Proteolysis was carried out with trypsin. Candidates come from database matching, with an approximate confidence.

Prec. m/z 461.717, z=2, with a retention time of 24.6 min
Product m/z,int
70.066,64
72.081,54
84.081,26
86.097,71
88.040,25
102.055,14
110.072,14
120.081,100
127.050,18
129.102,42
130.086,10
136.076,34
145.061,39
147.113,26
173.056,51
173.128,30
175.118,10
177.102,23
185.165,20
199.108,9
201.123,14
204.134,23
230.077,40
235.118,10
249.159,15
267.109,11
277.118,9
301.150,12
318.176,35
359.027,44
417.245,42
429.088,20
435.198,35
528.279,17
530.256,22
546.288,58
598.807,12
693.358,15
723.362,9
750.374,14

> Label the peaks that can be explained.
147.113: y1; 204.134: y2; 318.176: y3; 417.245: y4; 546.288: y5; 693.358: y6; 750.374: y7; 173.056: b2; 230.077: b3; 129.102: y1-H2O; 130.086: y1-NH3; 301.150: y3-NH3; 528.279: y5-H2O; 88.040: a1; 145.061: a2; 277.118: int(FE); 72.081: immonium V; 84.081: immonium K-NH3; 102.055: immonium E; 120.081: immonium F

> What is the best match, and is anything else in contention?
DGGFEVNGK (99%)

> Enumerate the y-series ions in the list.
y1, y2, y3, y4, y5, y6 and y7.

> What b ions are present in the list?
b2 and b3.